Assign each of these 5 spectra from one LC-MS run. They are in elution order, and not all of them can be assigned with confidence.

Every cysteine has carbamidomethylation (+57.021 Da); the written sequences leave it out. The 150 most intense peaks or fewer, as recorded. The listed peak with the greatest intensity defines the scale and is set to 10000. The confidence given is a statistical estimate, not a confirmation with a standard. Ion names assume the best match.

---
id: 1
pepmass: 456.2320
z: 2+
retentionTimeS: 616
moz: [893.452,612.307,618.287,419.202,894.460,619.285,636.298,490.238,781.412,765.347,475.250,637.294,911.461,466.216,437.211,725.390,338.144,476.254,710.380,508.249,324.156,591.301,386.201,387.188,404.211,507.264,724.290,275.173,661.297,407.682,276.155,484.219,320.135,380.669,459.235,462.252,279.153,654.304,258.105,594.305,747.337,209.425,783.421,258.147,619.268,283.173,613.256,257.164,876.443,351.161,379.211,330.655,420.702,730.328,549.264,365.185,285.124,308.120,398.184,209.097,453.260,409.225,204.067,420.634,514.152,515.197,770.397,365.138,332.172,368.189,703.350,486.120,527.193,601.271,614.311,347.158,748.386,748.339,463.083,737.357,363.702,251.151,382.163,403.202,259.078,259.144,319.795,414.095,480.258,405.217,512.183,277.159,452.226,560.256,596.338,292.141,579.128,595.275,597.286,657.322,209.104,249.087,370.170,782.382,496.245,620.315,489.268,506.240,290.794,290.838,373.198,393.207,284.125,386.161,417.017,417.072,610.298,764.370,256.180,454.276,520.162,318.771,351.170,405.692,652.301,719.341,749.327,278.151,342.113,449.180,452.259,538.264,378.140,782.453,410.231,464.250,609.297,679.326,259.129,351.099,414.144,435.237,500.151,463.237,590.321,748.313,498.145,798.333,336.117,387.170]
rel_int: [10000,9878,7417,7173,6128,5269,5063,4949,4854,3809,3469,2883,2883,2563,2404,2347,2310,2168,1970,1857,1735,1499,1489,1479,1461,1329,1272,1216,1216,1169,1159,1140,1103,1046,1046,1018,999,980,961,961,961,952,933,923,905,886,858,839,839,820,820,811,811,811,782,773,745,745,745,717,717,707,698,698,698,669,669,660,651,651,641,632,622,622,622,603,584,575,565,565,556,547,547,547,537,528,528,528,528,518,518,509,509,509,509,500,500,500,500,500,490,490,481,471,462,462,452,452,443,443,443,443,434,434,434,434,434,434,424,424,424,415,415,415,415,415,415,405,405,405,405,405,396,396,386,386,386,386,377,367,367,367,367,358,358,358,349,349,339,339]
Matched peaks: y2 +Q[Deamidated]K (276.155), y3 +Q (404.211), y4 +A (475.250), y5 +H (612.307), y6 +I (725.390), b4 (437.211), b5 +A (508.249), b7 +QQ[Deamidated] (765.347), y2-NH3 (259.129), y3-H2O (386.201), y3-NH3 (387.188), y5-NH3 (595.275), b4-H2O (419.202), b5-H2O (490.238), b7-H2O (747.337), a7 (737.357), y2 13C (277.159), y3 13C (405.217), y4 13C (476.254), b7-H2O 13C (748.339)
Best candidate: EGIHAQQ[Deamidated]K - 65% / EGIHAQ[Deamidated]QK - 35%

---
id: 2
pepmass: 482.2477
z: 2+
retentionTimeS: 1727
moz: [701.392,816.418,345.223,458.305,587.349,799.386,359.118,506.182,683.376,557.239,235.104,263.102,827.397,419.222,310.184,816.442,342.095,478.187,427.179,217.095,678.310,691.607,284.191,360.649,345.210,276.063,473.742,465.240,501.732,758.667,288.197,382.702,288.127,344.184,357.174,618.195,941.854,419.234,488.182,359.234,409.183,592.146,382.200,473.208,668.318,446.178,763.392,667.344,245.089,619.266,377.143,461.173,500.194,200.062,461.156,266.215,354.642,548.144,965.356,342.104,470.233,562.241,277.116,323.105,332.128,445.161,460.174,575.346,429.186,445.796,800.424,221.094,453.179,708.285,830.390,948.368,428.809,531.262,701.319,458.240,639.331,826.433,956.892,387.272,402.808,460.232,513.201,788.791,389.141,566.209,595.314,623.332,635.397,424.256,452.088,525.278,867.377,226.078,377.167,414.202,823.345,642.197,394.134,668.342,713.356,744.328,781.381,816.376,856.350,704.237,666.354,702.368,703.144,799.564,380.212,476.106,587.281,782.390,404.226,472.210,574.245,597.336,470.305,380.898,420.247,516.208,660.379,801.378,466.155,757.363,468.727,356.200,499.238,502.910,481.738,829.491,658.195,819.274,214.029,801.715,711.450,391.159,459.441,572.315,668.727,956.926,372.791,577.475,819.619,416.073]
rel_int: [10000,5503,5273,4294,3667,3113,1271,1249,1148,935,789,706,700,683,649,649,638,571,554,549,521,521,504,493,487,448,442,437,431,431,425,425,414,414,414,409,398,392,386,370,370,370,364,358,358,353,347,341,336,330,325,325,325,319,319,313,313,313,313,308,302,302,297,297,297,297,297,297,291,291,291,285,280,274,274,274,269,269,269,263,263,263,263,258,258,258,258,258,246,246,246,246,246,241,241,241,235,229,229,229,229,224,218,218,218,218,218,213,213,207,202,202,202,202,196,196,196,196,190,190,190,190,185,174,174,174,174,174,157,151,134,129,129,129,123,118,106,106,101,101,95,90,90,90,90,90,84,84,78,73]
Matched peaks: y2 +LR (288.197), y3 +G (345.223), y4 +I (458.305), y5 +E (587.349), y6 +N (701.392), y7 +D (816.418), b2 +FD (263.102), b3 +N (377.143), b4 +E (506.182), b5 +I (619.266), y6-H2O (683.376), y7-NH3 (799.386), b2-H2O (245.089), b4-H2O (488.182), a2 (235.104), precursor-NH3++ (473.742), int. NEI (357.174), int. DNE (359.118)
Best candidate: FDNEIGLR - 98%

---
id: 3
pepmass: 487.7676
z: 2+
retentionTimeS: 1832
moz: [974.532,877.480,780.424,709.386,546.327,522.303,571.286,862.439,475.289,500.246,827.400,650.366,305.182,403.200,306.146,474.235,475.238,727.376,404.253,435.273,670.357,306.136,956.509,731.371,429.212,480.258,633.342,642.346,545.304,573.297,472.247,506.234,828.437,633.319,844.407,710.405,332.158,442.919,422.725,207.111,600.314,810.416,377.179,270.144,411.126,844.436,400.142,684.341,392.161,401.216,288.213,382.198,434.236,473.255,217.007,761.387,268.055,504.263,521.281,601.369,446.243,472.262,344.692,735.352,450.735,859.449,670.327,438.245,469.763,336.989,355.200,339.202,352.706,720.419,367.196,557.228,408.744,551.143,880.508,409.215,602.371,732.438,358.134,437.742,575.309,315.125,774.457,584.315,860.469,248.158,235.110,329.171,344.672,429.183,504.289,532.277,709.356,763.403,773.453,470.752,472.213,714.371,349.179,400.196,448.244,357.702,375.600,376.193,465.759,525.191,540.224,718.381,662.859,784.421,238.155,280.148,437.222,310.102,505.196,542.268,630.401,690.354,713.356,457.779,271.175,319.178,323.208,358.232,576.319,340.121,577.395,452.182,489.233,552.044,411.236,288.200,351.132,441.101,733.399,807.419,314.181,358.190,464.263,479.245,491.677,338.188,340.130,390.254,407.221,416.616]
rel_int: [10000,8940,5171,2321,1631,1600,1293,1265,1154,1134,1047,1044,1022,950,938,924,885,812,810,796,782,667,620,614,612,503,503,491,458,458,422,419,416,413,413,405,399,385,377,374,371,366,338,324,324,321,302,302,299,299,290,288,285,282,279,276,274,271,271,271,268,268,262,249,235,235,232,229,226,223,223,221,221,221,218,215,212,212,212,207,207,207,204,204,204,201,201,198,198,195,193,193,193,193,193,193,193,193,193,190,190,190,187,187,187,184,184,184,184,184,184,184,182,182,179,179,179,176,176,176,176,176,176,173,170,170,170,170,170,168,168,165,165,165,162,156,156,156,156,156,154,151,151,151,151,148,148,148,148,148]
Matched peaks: y2 +TK (248.158), y3 +G (305.182), y4 +V (404.253), y5 +A (475.289), y6 +A (546.327), y7 +Y (709.386), y7++ (355.200), y8 +A (780.424), y9 +P (877.480), b4 (429.212), b5 +A (500.246), b6 +A (571.286), b7 +V (670.357), b8 +G (727.376), b9 +T (828.437), y8-NH3 (763.403), y8-NH3++ (382.198), y9-NH3 (860.469), b8-H2O (709.356), b9-H2O (810.416), a3 (238.155), a4 (401.216), precursor (974.532), int. AY-CO (207.111), int. AY (235.110), int. AYA (306.146), int. PAY (332.158), int. PAYA (403.200), int. PAYAA (474.235)
Best candidate: PPAYAAVGTK - 99%

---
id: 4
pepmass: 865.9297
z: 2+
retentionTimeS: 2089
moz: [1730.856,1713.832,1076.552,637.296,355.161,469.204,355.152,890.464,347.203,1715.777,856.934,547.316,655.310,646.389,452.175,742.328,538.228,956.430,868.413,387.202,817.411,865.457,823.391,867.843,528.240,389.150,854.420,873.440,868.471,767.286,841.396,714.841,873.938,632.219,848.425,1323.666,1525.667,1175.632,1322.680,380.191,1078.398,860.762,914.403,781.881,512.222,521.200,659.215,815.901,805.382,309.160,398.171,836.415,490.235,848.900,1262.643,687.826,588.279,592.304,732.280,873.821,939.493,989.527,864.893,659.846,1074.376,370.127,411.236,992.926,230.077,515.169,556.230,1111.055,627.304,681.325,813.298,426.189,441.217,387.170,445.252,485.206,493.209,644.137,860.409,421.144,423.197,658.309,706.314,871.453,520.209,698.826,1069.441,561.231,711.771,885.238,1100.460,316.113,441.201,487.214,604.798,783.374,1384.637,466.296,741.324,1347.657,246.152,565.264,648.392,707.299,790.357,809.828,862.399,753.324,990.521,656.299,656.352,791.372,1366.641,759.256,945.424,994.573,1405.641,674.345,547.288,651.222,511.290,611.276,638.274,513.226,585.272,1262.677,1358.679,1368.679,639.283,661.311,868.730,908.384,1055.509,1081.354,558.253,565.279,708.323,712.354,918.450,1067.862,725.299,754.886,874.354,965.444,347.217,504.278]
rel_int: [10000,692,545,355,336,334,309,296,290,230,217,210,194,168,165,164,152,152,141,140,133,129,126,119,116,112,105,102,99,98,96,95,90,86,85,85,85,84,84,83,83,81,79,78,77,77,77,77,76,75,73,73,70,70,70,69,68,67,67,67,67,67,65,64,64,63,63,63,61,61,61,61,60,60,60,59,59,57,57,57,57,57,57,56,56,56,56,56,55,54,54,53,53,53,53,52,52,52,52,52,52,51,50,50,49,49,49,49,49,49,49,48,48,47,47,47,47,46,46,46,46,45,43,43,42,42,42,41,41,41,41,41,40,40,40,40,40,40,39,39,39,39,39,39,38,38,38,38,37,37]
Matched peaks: y2 +AR (246.152), y3 +T (347.203), y5 +TV (547.316), y6 +V (646.389), y8 +DE (890.464), y9 +V (989.527), y10 +S (1076.552), y11 +V (1175.632), y12 +S (1262.643), y15++ +ADN (781.881), y16++ +A (817.411), b4 (355.161), b5 +N (469.204), b6 +S (556.230), b7 +V (655.310), b8 +S (742.328), b9 +V (841.396), b10 +D (956.430), b14 (1384.637), y8-NH3 (873.440), y13-H2O (1358.679), b5-NH3 (452.175), b6-H2O (538.228), b7-H2O (637.296), b7-NH3 (638.274), b8-NH3 (725.299), b9-H2O (823.391), b14-H2O (1366.641), a6 (528.240), precursor-H2O++ (856.934), precursor (1730.856)
Best candidate: PAADNSVSVDEVTVTAR - 99%

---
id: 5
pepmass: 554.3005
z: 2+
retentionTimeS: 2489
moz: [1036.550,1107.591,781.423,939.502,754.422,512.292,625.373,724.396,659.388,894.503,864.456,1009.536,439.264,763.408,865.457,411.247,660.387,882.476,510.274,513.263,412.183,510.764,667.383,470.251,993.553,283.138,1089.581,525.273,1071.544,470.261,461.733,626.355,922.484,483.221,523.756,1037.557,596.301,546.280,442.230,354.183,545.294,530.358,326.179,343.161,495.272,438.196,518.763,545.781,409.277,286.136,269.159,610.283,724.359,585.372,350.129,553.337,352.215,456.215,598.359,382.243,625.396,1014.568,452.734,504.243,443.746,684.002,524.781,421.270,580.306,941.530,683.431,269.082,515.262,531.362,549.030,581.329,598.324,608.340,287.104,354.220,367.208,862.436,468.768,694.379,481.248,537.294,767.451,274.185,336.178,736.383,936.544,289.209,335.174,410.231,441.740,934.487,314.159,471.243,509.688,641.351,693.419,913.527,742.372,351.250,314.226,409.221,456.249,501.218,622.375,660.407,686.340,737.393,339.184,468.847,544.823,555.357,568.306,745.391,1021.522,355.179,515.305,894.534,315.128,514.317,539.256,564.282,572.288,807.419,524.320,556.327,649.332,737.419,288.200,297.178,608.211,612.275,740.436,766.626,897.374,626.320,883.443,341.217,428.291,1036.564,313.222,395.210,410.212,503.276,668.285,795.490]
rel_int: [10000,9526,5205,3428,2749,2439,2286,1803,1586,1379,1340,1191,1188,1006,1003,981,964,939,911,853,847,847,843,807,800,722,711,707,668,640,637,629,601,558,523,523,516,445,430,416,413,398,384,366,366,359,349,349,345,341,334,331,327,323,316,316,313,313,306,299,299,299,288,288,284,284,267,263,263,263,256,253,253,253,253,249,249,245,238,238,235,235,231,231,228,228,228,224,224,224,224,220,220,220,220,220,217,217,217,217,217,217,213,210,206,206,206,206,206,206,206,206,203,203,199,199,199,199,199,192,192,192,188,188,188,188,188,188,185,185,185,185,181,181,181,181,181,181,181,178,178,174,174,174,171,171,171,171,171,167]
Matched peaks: y2 +VR (274.185), y3 +H (411.247), y4 +T (512.292), y5 +I (625.373), y6 +E (754.422), y7 +Q (882.476), y7++ (441.740), y8 +G (939.502), y8++ (470.251), y9 +P (1036.550), b4 (354.183), b5 +E (483.221), b6 +I (596.301), y4-NH3 (495.272), y5-NH3 (608.340), y7-H2O (864.456), y8-NH3 (922.484), y8-NH3++ (461.733), y9-NH3++ (510.274), a4 (326.179), a6 (568.306), precursor-H2O++ (545.294), precursor-NH3++ (545.781), precursor (1107.591), int. PGQ (283.138), int. GQE (315.128), int. PGQE (412.183), precursor-NH3++ 13C (546.280), y7-H2O 13C (865.457), y9 13C (1037.557)
Best candidate: APGQEITHVR - 99%

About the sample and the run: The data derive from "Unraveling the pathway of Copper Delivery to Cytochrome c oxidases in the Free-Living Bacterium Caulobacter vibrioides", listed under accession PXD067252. The analysed material came from Caulobacter vibrioides NA1000. Experimental condition: strain: NA1000; material: whole cells. Digestion enzyme: trypsin. The mass spectrometer was timsTOF Pro.